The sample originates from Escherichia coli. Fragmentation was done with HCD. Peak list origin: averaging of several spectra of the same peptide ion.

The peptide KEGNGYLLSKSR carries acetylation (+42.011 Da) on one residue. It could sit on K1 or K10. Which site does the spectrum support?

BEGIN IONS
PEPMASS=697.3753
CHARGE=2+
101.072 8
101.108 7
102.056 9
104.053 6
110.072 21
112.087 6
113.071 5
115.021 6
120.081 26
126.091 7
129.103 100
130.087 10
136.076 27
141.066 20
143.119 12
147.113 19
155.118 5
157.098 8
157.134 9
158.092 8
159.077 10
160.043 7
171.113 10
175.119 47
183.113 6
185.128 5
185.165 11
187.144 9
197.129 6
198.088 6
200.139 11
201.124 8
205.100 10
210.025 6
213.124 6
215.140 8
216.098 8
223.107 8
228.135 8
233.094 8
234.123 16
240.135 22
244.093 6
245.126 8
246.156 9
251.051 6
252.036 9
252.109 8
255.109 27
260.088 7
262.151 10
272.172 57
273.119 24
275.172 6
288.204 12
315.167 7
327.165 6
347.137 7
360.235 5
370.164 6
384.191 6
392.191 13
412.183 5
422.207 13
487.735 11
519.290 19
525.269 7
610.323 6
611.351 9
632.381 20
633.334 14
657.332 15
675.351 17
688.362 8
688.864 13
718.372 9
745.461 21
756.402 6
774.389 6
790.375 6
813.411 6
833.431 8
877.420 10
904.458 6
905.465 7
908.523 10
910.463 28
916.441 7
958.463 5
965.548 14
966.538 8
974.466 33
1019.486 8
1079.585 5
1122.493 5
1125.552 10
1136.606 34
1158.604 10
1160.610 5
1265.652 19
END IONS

Compatible with y5 at 632.381, y6 at 745.461 and y10 at 1136.606: K10. Not compatible: K1. The site is K10, that is, KEGNGYLLSK[+42.0106]SR.

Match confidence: 99%
Fragment assignments:
| m/z | ion |
|---|---|
| 101.108 | a1 |
| 102.056 | imm E |
| 112.087 | imm R-NH3 |
| 126.091 | imm K(ac)-NH3 |
| 136.076 | imm Y |
| 143.119 | imm K(ac) |
| 158.092 | y1-NH3 |
| 175.119 | y1 |
| 240.135 | b2-H2O |
| 245.126 | y2-NH3 |
| 262.151 | y2 |
| 315.167 | b3 |
| 412.183 | b4-NH3 |
| 519.290 | y4 |
| 610.323 | b11^2+ |
| 632.381 | y5 |
| 633.334 | y11^2+ |
| 688.362 | p-H2O^2+ |
| 688.864 | p-NH3^2+ |
| 745.461 | y6 |
| 908.523 | y7 |
| 965.548 | y8 |
| 966.538 | y8 isotope |
| 1079.585 | y9 |
| 1136.606 | y10 |
| 1265.652 | y11 |